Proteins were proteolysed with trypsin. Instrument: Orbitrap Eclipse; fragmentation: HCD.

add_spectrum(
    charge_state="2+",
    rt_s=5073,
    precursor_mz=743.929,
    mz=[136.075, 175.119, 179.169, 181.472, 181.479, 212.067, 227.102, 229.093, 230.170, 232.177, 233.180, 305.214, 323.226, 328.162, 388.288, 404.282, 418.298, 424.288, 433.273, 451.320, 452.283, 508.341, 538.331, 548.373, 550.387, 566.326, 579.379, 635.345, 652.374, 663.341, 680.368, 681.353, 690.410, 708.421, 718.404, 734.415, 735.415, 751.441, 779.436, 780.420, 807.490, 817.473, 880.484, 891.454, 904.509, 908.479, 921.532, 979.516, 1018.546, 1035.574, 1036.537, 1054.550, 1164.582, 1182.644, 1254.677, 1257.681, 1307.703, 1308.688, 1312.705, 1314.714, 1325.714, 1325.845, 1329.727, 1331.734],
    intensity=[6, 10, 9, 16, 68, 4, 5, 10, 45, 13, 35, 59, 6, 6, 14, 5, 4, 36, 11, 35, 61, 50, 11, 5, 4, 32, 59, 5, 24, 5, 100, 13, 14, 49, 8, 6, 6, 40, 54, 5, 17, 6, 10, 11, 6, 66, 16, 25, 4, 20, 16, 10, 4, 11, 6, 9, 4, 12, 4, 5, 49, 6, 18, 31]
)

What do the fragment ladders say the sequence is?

For the precursor at m/z 743.929 in charge state 2+, the neutral mass is 1485.843 Da.

Here is the y series, read from the C-terminus and starting from water plus a proton (19.018):
y1 451.320: +432.302 = K(+304.21)
y2 508.341: +57.021 = G
y3 579.379: +71.038 = A
y4 708.421: +129.042 = E
y5 807.490: +99.069 = V
y6 921.532: +114.042 = N
y7 1035.574: +114.042 = N
Whole peptide (MH+) minus the last y ion: 451.28 = F with the terminal +304.21

b series, N-terminal residue first, counted from a proton (1.007):
b1 452.283: +451.276 = F with the terminal +304.21
b2 566.326: +114.043 = N
b3 680.368: +114.042 = N
b4 779.436: +99.068 = V
b5 908.479: +129.043 = E
b6 979.516: +71.037 = A
b7 1036.537: +57.021 = G
From the end of the b ladder to the whole peptide (MH+, less water): 432.30 = K(+304.21)

With a calculated mass of 1485.844 Da, [+304.2071]-FNNVEAGK[+304.2071] is the matched peptide.

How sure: very high, 99%
Interpreted peaks: y1 at 451.320, y2 at 508.341, y3 at 579.379, y4 at 708.421, y5 at 807.490, y6 at 921.532, y7 at 1035.574, b1 at 452.283, b2 at 566.326, b3 at 680.368, b4 at 779.436, b5 at 908.479, b6 at 979.516, b7 at 1036.537, y4-H2O at 690.410, y6-NH3 at 904.509, b3-NH3 at 663.341, b5-NH3 at 891.454, a1 at 424.288, a2 at 538.331, a3 at 652.374, a4 at 751.441, a5 at 880.484, precursor-NH3++ at 735.415, int NN at 229.093, int NNV at 328.162, intact tag at 305.214